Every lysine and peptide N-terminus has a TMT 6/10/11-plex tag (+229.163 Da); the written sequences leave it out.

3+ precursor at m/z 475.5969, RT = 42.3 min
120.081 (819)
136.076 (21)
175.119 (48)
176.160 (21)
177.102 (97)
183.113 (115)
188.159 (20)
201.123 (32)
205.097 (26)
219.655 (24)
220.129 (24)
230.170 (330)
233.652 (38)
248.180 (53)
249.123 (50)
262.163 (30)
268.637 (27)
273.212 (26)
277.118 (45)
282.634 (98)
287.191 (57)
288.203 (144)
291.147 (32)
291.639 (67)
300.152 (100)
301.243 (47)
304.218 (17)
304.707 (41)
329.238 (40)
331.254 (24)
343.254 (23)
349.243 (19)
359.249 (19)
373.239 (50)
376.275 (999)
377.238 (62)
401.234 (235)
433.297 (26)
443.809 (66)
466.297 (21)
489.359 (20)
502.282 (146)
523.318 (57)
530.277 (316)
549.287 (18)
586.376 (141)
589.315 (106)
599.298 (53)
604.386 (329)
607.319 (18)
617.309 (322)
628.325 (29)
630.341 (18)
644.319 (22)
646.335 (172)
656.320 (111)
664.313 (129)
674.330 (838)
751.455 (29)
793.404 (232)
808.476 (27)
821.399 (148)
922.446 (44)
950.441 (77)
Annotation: 376.275: y1, 604.386: y3, 751.455: y4, 808.476: y5, 287.191: b1, 401.234: b2, 530.277: b3, 617.309: b4, 674.330: b5, 821.399: b6, 950.441: b7, 359.249: y1-NH3, 586.376: y3-H2O, 599.298: b4-H2O, 656.320: b5-H2O, 373.239: a2, 502.282: a3, 589.315: a4, 646.335: a5, 793.404: a6, 922.446: a7, 177.102: int(GF-CO), 205.097: int(GF), 249.123: int(FE-CO), 277.118: int(FE), 120.081: Imm-F, 230.170: intact tag
Candidate sequences:
* GNESGFEVK	99%
Monoisotopic mass: 1423.7713 Da
Cleavages seen: 8 of 8
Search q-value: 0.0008
Source protein: GH01576p (msk, Q86NK4)
Location: 923-931
Taxon: Drosophila melanogaster

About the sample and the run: The sample originates from Drosophila melanogaster. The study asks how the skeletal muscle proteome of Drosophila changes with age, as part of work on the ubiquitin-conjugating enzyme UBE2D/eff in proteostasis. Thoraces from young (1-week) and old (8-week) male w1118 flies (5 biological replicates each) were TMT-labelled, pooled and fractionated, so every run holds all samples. Sample conditions: run type: fraction series; strain: w1118; material: thorax (skeletal muscle), male; mixed conditions: age 1 week and 8 weeks; fraction: 8. Protease used: trypsin. The measurements used Orbitrap Fusion as the mass spectrometer and HCD for fragmentation.